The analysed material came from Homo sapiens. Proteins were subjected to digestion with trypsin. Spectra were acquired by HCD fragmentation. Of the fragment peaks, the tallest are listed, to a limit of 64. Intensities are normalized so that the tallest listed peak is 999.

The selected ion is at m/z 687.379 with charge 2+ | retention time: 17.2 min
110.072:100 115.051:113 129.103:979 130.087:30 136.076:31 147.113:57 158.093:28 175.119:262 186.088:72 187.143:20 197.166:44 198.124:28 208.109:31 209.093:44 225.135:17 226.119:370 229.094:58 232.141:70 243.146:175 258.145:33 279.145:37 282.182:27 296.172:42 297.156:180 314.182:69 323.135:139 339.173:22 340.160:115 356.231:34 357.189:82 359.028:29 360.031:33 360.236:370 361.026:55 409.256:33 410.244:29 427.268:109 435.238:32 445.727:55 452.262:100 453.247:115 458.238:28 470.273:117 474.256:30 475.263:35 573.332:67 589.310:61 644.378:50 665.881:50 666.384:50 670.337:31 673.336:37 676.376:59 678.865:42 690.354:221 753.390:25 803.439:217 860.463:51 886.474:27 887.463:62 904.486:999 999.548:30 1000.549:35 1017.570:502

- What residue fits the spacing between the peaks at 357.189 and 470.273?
  The difference is 113.084, which corresponds to leucine or isoleucine (L/I), residue mass 113.084.

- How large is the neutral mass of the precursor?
  Multiplying (m/z − 1.00728) by 2 gives a neutral mass of 1372.743 Da.

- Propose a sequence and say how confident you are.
  1) (+43.01)-ANKITITNDKGR [99%]

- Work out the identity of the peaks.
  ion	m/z
b1	115.051
y1-NH3	158.093
y1	175.119
b2	229.094
y2	232.141
int(NK)	243.146
b3-NH3	340.160
int(NKI)	356.231
b3	357.189
y3	360.236
b4-H2O	452.262
b4-NH3	453.247
y4-NH3	458.238
b4	470.273
y4	475.263
y10(2+)	573.332
y5	589.310
precursor-NH3(2+)	678.865
y6	690.354
y7	803.439
y8-H2O	886.474
y8-NH3	887.463
y8	904.486
y9-NH3	1000.549
y9	1017.570